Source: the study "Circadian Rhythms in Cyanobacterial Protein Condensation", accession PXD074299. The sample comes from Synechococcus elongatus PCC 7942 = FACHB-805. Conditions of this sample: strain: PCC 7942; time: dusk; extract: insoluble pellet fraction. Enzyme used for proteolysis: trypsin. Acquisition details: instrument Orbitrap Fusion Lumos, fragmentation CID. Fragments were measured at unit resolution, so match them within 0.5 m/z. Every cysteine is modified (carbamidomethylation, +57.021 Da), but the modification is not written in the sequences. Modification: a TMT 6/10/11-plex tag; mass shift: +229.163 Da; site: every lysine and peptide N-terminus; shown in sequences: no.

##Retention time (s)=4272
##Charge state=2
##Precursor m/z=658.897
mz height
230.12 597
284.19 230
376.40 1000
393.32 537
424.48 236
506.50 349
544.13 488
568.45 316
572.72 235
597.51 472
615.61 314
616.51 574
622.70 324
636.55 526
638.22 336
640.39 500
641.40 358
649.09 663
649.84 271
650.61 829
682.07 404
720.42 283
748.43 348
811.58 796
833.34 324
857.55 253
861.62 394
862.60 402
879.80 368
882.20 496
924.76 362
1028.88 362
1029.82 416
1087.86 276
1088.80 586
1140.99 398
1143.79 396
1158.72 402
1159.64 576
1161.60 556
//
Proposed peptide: YINQLPAIR (high)
Formula: C58[13C]4H102N15[15N]O15 | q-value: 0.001 | Precursor neutral mass: 1315.779 Da | Order not fixed by the main ion series: N3-Q4, P6-A7, I8-R9
Peak labels:
393.32 b1
506.50 b2
649.84 parent-H2O²⁺
748.43 b4
811.58 y7
861.62 b5
924.76 y8
1029.82 b7